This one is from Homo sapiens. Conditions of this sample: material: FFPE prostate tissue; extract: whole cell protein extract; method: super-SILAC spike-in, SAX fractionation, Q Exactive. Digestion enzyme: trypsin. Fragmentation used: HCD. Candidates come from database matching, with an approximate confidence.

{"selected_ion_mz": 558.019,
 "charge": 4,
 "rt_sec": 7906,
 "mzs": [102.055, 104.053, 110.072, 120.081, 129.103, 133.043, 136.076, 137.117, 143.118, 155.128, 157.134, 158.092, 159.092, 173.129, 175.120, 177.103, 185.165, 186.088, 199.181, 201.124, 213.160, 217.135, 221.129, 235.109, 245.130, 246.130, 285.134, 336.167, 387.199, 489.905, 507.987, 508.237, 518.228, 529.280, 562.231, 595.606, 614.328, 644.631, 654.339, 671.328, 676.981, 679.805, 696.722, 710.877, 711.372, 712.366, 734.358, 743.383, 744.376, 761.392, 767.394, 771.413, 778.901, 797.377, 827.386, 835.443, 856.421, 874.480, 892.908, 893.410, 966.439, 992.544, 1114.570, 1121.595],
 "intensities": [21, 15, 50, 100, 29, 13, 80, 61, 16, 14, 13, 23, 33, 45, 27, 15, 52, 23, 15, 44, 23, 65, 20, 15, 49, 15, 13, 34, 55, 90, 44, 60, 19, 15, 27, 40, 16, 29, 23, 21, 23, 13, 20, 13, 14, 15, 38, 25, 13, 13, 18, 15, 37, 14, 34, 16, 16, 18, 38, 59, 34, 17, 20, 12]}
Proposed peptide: LSPFMADIRDAPQ[+0.9840]DFHPDR [90%]
Chemical formula: C98H145N27O31S; Intensity explained: 49%; Cleavages seen: 8 of 18; Protein match: Filamin-A (FLNA, P21333); Protein positions: 656-674; Observed mass: 2228.047 Da
What each peak is:
104.053 → imm M
110.072 → imm H
120.081 → imm F
158.092 → y1-NH3
173.129 → a2
175.120 → y1
201.124 → b2
336.167 → y5++
387.199 → y3
489.905 → y12+++
507.987 → y17++++
508.237 → y17++++ M+1
562.231 → int(PFMAD)
595.606 → y15+++
644.631 → y16+++
671.328 → y5
676.981 → y17+++
734.358 → y12++
827.386 → y14++
892.908 → y15++
893.410 → y15++ M+1
966.439 → y16++